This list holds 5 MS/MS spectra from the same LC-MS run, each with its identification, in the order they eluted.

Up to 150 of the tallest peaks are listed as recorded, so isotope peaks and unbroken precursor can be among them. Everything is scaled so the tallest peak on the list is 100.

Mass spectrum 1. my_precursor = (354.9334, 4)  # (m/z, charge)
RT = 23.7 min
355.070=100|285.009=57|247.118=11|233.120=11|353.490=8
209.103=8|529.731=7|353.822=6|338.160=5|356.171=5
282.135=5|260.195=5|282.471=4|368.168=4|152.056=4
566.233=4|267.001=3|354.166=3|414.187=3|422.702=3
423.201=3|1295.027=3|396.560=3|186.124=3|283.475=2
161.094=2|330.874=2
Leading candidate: HAFHAGNHADVLK
Est. probability: 0.90
Interpreted peaks:
b4++	247.12
b2	209.10
b10++	529.73
b3-H2O	338.16
AFH internal	356.17
y2	260.20
b7++	368.17
HADV internal	423.20

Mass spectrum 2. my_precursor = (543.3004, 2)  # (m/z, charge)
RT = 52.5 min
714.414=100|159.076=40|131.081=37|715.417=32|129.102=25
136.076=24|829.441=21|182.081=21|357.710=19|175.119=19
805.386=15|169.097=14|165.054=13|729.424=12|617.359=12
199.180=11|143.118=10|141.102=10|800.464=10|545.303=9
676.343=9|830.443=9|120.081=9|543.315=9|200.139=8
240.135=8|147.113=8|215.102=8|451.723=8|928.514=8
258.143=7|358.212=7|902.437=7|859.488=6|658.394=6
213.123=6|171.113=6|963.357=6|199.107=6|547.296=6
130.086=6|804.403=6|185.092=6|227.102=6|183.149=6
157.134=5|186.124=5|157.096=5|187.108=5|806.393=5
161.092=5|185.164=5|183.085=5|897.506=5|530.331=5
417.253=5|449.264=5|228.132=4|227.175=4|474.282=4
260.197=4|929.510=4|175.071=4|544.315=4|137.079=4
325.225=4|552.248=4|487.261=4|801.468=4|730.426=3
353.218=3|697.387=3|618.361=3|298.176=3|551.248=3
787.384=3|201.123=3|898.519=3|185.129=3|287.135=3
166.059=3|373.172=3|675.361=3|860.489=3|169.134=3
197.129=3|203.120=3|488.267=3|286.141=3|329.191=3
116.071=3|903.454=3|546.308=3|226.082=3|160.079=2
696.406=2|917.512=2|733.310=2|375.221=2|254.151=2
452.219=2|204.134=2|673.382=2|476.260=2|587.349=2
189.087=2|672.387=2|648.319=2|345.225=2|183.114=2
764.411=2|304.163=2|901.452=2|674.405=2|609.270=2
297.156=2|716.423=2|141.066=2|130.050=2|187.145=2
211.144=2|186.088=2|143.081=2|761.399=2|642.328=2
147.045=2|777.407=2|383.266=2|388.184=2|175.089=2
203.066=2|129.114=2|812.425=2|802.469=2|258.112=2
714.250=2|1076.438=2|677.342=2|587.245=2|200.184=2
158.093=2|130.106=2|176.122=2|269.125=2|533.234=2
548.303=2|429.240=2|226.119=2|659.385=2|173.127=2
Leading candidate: TSPAALAEVAR
Est. probability: 0.90
Interpreted peaks:
y1	175.12
y7	729.42
y8	800.46
y5	545.30
a3	258.14
y6	658.39
a2	161.09
y9	897.51
y9++	449.26
y8 isotope	801.47
y7 isotope	730.43
b3	286.14
y5 isotope	546.31
b2	189.09
y3	345.23
imm R	129.11
y8 2nd isotope	802.47
y1-NH3	158.09
y1 isotope	176.12

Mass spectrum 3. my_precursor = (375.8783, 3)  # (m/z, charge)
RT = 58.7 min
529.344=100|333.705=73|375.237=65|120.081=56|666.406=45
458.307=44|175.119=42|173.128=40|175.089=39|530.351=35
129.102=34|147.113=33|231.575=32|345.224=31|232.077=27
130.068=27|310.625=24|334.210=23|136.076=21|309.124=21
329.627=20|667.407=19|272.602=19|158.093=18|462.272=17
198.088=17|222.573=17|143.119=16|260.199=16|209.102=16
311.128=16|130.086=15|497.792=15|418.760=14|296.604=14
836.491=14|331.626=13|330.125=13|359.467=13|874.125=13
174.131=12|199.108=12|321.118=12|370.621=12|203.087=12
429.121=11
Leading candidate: MASGLHALGLR
Est. probability: 0.99
Interpreted peaks:
y5	529.34
y6++	333.71
y6	666.41
y4	458.31
y1	175.12
a2	175.09
y5 isotope	530.35
y3	345.22
y6++ isotope	334.21
y6 isotope	667.41
y1-NH3	158.09
y9++	462.27
HA internal	209.10
y10++	497.79
y8++	418.76
b2	203.09

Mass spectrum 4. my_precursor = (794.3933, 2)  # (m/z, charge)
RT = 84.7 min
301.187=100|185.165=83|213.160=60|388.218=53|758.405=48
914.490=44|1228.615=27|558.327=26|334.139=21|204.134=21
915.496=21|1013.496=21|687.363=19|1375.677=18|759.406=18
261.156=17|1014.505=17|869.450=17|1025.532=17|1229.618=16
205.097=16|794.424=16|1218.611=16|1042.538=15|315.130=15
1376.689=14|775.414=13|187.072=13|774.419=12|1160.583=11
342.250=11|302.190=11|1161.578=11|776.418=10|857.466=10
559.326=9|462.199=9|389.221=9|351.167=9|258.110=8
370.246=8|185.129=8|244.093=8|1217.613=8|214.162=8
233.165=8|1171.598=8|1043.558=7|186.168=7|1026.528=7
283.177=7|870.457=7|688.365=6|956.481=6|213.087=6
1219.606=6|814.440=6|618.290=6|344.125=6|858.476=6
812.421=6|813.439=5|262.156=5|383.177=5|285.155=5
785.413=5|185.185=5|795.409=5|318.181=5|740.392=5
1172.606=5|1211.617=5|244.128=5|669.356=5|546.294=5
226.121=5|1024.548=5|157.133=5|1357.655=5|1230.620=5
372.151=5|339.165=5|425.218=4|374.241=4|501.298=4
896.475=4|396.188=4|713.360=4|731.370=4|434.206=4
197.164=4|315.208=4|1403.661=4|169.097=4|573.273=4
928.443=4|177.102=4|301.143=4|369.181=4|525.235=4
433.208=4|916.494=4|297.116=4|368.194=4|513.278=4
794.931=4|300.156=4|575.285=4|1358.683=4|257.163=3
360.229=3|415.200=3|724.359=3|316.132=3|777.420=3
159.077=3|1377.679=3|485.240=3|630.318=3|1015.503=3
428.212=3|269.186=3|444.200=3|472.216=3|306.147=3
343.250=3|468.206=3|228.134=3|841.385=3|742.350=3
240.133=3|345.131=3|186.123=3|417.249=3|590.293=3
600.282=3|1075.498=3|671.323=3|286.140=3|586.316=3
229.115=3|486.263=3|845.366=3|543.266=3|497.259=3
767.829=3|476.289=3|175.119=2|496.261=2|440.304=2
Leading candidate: IADQFGSPTFVYSR
Est. probability: 0.90
Interpreted peaks:
y9	1013.50
y9 isotope	1014.51
y7	869.45
y10	1160.58
y10 isotope	1161.58
b2	185.13
y7 isotope	870.46
y8	956.48
y2	262.16
a2	157.13
y3	425.22
y12	1403.66
b3	300.16
b5	575.29
y9 2nd isotope	1015.50
b4	428.21
y1	175.12

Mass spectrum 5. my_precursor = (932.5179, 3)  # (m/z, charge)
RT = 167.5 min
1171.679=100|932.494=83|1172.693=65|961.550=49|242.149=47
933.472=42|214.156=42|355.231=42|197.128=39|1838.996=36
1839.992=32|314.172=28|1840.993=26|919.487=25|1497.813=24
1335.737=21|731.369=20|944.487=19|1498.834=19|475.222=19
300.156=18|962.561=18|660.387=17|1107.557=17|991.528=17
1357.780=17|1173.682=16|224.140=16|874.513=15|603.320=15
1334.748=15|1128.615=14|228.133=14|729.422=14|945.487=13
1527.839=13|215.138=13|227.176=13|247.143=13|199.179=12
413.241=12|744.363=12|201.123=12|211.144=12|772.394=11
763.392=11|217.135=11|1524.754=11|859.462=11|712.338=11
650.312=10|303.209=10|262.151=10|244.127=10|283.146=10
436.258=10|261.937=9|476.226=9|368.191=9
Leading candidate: QLLPVYDKPMIYYPLSTLMLAGIR
Est. probability: 0.90
Interpreted peaks:
y11	1171.68
y9	961.55
b2	242.15
a2	214.16
b3	355.23
PV internal	197.13
y16	1839.00
y16 isotope	1839.99
y16 2nd isotope	1840.99
y13	1497.81
y9 isotope	962.56
y6	660.39
b2-H2O	224.14
y8	874.51
y12	1334.75
TL internal	215.14
LL internal	227.18
LL-CO internal	199.18
LS internal	201.12
LP internal	211.14
DK internal	244.13

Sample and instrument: The sample analysed here came from Cupriavidus metallidurans CH34. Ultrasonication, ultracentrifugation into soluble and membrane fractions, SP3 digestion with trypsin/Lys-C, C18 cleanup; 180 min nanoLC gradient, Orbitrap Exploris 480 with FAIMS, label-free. Experimental condition: medium: Tris-buffered mineral salt medium with sodium gluconate. The digest was prepared with trypsin. Fragmentation was carried out by HCD, with Orbitrap Exploris 480 as the instrument.